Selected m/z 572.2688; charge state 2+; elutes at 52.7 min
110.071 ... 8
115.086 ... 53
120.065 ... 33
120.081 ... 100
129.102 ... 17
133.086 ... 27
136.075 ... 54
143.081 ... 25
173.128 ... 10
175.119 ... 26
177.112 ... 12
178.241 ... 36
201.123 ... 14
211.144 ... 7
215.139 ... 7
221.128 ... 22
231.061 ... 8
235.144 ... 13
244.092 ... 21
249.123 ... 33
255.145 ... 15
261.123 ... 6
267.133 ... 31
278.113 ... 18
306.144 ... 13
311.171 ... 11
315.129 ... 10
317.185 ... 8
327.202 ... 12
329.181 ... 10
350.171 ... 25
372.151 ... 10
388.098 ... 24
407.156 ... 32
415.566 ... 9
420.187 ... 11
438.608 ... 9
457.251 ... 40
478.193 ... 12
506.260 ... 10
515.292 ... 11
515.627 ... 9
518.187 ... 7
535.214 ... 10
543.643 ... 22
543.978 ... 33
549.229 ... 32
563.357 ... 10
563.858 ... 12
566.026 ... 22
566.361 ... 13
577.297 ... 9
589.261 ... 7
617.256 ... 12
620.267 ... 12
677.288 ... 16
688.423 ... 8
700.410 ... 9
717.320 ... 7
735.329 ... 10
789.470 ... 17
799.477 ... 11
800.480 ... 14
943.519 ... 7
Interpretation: [Carbamyl]-VYNEAGVTFT (high)
Monoisotopic mass: 1142.5244 Da; Share of listed intensity explained: 46%; Cleavages seen: 8 of 9; Protein match: Glutamate dehydrogenase 1, mitochondrial (GLUD1, P00367); Protein positions: 549-558; Organism: Homo sapiens; Neutral mass: 1142.523 Da; Order taken from the database: V7-T8
Annotated peaks:
y1: 120.065
y2: 267.133
b1: 143.081
b2: 306.144
b3: 420.187
b4: 549.229
b5: 620.267
b6: 677.288
y2-H2O: 249.123
y3-H2O: 350.171
y5-H2O: 506.260
y6-H2O: 577.297
a1: 115.086
internal-NEA: 315.129
internal-AGVT: 329.181
internal-NEAG: 372.151
internal-YNE: 407.156
internal-YNEA: 478.193
imm. F: 120.081
imm. Y: 136.075

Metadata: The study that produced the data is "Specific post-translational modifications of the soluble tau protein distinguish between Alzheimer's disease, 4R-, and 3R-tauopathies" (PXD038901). Sample species: Homo sapiens. The sample: material: post mortem brain cortex. Digestion enzyme: trypsin. Acquired on Orbitrap Fusion Lumos with HCD.